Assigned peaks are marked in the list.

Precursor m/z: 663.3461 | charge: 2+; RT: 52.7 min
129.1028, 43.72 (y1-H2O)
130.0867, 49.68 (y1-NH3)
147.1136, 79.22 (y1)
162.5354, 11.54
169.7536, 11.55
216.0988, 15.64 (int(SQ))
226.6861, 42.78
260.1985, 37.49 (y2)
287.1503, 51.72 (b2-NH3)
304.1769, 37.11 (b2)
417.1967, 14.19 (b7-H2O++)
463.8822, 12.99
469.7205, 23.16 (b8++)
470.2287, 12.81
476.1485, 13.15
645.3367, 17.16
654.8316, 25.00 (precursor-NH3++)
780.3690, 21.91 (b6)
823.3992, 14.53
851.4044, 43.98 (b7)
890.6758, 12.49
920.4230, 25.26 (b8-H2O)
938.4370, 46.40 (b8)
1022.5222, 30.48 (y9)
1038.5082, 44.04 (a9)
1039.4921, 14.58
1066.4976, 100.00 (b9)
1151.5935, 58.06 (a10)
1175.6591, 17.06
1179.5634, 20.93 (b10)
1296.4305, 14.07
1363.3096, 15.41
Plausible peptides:
1) FRPEYSASQLK | confident
Modified residues: none; Molecular formula: C60H92N16O18; Bond coverage: 6 of 10; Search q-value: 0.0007; Source protein: Poly [ADP-ribose] polymerase 1 (PARP1, P09874); Measured neutral mass: 1324.678 Da; Termini: one end was not made by the enzyme

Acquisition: Organism of origin: Homo sapiens. Sample conditions: strain: HEK293T; material: nuclear extract; extract: pull-down with biotinylated G4-containing core promoter DNA; treatment: vehicle (DMSO). The sample was digested using trypsin. Measured on Orbitrap Exploris 480 (HCD).